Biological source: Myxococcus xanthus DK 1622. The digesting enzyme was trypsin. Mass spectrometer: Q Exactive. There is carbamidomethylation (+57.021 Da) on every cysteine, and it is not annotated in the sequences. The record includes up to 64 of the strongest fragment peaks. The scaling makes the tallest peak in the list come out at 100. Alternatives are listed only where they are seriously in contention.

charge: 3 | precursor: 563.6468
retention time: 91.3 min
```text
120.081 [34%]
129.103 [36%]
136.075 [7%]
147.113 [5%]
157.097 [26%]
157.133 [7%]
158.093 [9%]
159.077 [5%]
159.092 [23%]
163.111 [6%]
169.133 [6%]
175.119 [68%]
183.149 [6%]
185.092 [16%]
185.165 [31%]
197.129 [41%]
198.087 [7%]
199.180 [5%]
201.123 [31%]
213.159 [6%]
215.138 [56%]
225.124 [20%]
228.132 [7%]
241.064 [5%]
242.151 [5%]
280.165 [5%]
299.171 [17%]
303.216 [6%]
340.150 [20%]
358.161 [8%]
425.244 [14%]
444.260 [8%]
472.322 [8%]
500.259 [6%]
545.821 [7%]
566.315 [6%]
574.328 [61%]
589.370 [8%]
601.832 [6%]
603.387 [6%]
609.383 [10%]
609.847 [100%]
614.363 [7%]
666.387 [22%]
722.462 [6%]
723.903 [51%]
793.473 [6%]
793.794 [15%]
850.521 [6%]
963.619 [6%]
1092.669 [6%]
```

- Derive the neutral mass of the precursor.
  M = (m/z − 1.00728) × 3 = 1687.919 Da.

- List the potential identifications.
  ELDIAGWFNALRKR
Posterior probability: 99%

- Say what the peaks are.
    120.081 imm. F
  158.093 y1-NH3+
  159.092 imm. W
  175.119 y1+
  215.138 a2+
  225.124 b2-H2O+
  242.151 int. IAG
  299.171 int. NAL
  303.216 y2+
  340.150 b3-H2O+
  358.161 b3+
  444.260 y7-NH3++
  545.821 y8++
  574.328 y9++
  609.847 y10++
  666.387 y11++
  723.903 y12++